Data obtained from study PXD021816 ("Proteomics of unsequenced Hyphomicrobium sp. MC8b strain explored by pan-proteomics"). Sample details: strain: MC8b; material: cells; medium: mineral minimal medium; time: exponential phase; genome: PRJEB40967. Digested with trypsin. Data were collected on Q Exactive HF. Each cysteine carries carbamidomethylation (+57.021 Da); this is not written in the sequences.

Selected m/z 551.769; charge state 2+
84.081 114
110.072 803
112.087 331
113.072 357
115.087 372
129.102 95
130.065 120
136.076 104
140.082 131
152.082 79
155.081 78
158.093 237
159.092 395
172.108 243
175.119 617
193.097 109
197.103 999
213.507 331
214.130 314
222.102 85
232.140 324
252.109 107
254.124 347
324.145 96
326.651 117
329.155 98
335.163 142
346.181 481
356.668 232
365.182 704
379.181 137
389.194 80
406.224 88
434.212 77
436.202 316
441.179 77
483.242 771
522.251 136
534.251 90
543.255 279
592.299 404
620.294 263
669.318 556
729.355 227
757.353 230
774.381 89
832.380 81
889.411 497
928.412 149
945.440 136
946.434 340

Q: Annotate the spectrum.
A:
m/z 175.119: y1 +R
m/z 232.140: y2 +G
m/z 346.181: y3 +N
m/z 483.242: y4 +H
m/z 669.318: y5 +W
m/z 335.163: y5^2+
m/z 832.380: y6 +Y
m/z 889.411: y7 +G
m/z 214.130: b2 +GR
m/z 434.212: b4 +GY
m/z 620.294: b5 +W
m/z 757.353: b6 +H
m/z 379.181: b6^2+
m/z 436.202: b7^2+ +N
m/z 928.412: b8 +G
m/z 158.093: y1-17
m/z 329.155: y3-17
m/z 326.651: y5-17^2+
m/z 197.103: b2-17
m/z 254.124: b3-17
m/z 592.299: a5
m/z 729.355: a6
m/z 543.255: precursor-17^2+
m/z 252.109: HN internal
m/z 324.145: WH internal
m/z 110.072: Imm-H
m/z 112.087: Imm-R-17
m/z 136.076: Imm-Y
m/z 159.092: Imm-W

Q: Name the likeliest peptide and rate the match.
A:
1) GRGYWHNGR - 99%